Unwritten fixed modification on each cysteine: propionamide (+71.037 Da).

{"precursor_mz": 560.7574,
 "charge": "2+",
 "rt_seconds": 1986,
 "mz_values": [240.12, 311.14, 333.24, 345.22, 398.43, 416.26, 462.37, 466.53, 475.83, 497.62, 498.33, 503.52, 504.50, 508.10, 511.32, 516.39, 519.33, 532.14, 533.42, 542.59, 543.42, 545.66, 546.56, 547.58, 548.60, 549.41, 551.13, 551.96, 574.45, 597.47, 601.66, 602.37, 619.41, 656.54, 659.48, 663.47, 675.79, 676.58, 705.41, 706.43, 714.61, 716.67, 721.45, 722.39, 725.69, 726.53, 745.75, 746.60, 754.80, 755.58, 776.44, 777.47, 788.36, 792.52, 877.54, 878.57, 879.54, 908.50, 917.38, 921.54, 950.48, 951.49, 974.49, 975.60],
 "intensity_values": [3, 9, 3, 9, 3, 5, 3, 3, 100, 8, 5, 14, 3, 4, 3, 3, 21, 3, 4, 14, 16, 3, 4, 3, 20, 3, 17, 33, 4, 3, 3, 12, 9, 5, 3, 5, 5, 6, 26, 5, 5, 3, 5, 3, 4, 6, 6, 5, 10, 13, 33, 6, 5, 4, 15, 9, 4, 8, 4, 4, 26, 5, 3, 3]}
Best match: GICAWGEEGK [0.99]
PTMs: only the fixed ones; Monoisotopic mass: 1119.5019 Da; Precursor error: -1.5 ppm; Matched intensity: 51%
Labelled peaks: y3 333.24, b3 345.22, b4 416.26, y4 462.37, y8++ 475.83, y5 519.33, prec-H2O++ 551.96, b5 602.37, b6 659.48, y6 705.41, y6 iso1 706.43, y7 776.44, y7 iso1 777.47, b7 788.36, b8 917.38, y8 950.48, y8 iso1 951.49, b9 974.49

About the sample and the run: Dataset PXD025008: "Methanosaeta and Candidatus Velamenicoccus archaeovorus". Recorded for this sample: run type: fraction series; organism: Methanosaeta and Candidatus Velamenicoccus archaeovorus (enrichment culture); material: cells; medium: methanogenic medium with limonene as carbon source; extract: 10 000 S pellet (10kS cells); fraction: gel slice 10. Protease for the digest: trypsin. MS/MS on LTQ Orbitrap Velos, fragmentation by CID. Fragment tolerance: 0.5 m/z.